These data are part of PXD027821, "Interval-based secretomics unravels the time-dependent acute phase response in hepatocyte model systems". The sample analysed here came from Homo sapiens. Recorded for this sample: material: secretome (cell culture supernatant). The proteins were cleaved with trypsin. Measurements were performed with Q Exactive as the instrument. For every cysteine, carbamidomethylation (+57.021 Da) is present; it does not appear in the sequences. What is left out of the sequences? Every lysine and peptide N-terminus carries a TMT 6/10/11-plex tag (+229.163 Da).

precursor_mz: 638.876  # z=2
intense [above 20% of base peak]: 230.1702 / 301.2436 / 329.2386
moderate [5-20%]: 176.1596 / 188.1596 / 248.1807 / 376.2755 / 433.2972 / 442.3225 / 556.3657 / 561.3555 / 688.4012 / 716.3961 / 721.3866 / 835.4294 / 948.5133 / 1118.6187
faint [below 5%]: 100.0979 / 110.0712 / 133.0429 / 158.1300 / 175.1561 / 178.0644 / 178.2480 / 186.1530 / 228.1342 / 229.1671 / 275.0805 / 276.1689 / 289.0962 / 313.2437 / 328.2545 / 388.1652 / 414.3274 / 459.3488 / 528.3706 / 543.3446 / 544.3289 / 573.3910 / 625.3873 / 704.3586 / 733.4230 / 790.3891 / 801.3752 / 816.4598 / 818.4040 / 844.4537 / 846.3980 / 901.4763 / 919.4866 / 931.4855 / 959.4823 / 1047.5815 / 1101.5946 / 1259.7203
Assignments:
376.2755: y1+
433.2972: y2+
561.3555: y3+
721.3866: y4+
835.4294: y5+
948.5133: y6+
329.2386: b1+
442.3225: b2+
556.3657: b3+
716.3961: b4+
844.4537: b5+
901.4763: b6+
543.3446: y3-H2O+
544.3289: y3-NH3+
704.3586: y4-NH3+
818.4040: y5-NH3+
931.4855: y6-NH3+
301.2436: a1+
414.3274: a2+
528.3706: a3+
688.4012: a4+
816.4598: a5+
228.1342: internal-LN
275.0805: internal-NC
289.0962: internal-CQ
388.1652: internal-LNC
133.0429: imm(C(cam))
230.1702: intact tag
Rank 1: VLNCQGK
Chance of being right: 99%
Chemical formula: C49[13C]8H99N13[15N]2O15S | Backbone bonds with an ion: 6 of 6 | Precursor neutral mass: 1275.737 Da